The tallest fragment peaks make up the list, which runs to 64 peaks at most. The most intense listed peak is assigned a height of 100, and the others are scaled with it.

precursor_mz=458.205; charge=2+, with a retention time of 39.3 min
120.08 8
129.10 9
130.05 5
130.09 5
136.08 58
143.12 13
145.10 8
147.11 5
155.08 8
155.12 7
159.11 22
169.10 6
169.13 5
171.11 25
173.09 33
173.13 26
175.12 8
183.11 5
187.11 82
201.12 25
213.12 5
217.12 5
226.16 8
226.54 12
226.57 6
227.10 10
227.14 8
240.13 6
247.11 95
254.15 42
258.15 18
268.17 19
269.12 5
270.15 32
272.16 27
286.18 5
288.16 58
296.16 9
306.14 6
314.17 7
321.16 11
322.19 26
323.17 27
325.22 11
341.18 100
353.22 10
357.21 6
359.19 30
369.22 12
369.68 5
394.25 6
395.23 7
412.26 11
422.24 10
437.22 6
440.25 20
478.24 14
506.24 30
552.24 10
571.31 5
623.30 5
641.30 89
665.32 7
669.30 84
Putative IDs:
1. ERGYYPM - low, 60%
Matched peaks:
247.11 → y2
506.24 → b4
669.30 → b5
269.12 → b2-NH3
478.24 → a4
641.30 → a5
136.08 → imm Y

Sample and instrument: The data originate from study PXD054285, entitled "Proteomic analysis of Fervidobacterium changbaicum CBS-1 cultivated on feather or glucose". Organism of origin: Fervidobacterium changbaicum. Sample details: strain: CBS-1; genome: CP026721. The digest was prepared with trypsin. The spectra were recorded on Orbitrap Exploris 480.